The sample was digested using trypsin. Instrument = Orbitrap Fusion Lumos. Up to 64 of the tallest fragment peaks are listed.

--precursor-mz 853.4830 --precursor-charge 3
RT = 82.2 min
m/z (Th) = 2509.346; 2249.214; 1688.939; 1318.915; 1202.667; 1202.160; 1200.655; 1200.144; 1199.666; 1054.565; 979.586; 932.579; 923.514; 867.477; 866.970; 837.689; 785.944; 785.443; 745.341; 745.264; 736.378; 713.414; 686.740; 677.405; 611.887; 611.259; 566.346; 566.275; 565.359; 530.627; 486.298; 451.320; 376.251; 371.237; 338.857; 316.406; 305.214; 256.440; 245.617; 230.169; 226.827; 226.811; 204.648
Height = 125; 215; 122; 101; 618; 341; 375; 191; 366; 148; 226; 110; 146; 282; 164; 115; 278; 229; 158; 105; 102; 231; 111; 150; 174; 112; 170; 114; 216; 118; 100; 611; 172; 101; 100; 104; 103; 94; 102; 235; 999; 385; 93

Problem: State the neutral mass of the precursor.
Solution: 2557.427 Da, obtained as 3 × (m/z − 1.00728).

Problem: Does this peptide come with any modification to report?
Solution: Yes, specifically a TMTpro tag on the N-terminus, a TMTpro tag on K4 and a TMTpro tag on K14.

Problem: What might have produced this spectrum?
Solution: [+304.2071]-ALTK[+304.2071]AEMSEYLFDK[+304.2071]
Probability correct: 99%

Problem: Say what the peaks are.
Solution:
451.320 y1
566.346 y2
713.414 y3
376.251 b1
611.887 b6++
677.405 b7++
785.443 b9++
866.970 b10++
923.514 b11++
1054.565 b13++
305.214 cleaved tag
785.944 b9++ 13C
867.477 b10++ 13C

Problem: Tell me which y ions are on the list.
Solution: y1, y2 and y3.